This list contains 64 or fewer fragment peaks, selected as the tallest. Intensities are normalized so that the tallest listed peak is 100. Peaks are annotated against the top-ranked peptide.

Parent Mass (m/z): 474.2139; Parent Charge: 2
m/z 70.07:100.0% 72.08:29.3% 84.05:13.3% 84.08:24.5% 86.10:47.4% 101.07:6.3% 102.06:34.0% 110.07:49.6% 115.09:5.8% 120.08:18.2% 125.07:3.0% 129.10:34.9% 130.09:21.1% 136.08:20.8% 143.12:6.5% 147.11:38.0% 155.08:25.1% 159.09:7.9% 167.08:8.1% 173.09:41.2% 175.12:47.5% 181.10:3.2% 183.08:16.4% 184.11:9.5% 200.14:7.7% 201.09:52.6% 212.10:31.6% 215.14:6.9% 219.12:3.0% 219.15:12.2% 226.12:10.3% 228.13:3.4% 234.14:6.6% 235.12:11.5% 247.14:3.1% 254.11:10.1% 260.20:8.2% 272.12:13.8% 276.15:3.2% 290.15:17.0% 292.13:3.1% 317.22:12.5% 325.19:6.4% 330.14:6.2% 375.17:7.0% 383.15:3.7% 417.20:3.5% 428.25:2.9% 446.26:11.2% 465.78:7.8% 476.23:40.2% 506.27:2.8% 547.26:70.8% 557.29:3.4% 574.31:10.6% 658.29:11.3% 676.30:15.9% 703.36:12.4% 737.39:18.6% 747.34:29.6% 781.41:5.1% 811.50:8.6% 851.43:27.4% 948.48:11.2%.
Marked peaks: 84.05 [E-H2O immonium]; 102.06 [a1]; 159.09 [W immonium]; 173.09 [a2]; 175.12 [y1]; 183.08 [b2-H2O]; 201.09 [b2]; 254.11 [b3-H2O]; 272.12 [b3]; 290.15 [y2]; 330.14 [y5-NH3(2+)]; 383.15 [b4-H2O]; 476.23 [y3]; 547.26 [y4]; 676.30 [y5]; 747.34 [y6]
Proposed sequence: EAAEAWDR
Est. probability: 0.99
Molecular formula: C40H58N12O15
Precursor error: -1.3 ppm
Backbone bonds with an ion: 6 of 7
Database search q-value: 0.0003
Protein match: Inorganic pyrophosphatase (BJF96_g1998, A0A2J8CCJ2)
Location: 224-231
Protein's organism: Verticillium dahliae
Precursor neutral mass: 946.413 Da
Stretches of unproven order: E1-A2

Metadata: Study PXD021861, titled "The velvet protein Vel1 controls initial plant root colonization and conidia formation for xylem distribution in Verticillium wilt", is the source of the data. The sample comes from Verticillium dahliae JR2. The sample: strain: JR2; material: mycelium; medium: potato dextrose medium; time: 72 h growth; extract: GFP-Trap affinity pull-down. Enzyme used for proteolysis: trypsin. The measurements were made on Q Exactive HF. Fragments with a clear isotope pattern were recalculated as singly charged ions.